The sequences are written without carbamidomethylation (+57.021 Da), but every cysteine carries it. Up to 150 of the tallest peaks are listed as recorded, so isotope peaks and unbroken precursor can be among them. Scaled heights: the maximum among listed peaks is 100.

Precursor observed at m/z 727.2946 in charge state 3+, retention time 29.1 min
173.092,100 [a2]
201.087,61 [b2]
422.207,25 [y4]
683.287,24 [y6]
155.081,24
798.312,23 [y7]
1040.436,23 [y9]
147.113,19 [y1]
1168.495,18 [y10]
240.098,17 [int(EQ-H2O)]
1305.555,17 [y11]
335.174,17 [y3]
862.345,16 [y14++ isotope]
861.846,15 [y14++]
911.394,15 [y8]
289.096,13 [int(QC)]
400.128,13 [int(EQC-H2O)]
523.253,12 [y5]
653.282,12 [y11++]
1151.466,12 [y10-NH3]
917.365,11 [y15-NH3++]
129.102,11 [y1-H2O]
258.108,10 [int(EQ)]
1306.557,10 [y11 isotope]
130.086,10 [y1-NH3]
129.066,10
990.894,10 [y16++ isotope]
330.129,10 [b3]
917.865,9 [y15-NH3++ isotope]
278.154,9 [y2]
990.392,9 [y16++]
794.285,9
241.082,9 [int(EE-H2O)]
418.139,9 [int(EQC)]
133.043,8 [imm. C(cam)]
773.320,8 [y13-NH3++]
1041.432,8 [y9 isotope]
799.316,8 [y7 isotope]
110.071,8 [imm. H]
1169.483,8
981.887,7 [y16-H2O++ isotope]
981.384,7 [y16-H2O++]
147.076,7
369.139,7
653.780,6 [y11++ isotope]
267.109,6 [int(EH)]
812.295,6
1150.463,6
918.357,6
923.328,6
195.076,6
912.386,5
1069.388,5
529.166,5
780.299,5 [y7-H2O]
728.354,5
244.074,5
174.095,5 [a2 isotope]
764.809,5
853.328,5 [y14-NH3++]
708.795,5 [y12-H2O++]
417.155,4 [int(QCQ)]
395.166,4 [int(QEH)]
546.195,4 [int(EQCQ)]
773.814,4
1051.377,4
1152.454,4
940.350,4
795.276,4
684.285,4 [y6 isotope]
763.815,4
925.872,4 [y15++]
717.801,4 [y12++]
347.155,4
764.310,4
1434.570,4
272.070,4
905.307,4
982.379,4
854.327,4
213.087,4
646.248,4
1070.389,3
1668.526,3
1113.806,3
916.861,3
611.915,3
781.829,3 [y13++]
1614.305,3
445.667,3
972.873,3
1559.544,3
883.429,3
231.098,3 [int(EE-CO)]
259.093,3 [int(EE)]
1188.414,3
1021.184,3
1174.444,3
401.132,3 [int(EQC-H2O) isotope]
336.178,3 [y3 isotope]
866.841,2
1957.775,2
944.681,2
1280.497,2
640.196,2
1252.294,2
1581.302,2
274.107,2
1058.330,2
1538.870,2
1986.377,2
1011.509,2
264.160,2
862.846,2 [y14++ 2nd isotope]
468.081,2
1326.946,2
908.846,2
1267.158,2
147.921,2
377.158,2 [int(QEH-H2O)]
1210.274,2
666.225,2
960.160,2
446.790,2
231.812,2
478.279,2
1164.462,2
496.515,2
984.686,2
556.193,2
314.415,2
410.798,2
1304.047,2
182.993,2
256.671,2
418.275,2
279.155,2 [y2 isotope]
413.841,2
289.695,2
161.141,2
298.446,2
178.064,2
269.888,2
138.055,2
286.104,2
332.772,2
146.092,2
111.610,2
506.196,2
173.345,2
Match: AEEQCQEHQELDCTSGMK (near certain, 99%)
Mods: only the fixed ones
Molecular formula: C84H134N26O36S3
Monoisotopic mass: 2178.8616 Da
Mass error: +0.2 ppm
Intensity explained: 68%

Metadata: The material is from Homo sapiens. Recorded for this sample: clinical group: histologically normal; time: adult; material: testis; extract: basic reversed-phase peptide fractionation; method: basic reversed-phase fractionation, LTQ Orbitrap Elite; fraction: 11. Digest: trypsin. Acquired with HCD fragmentation.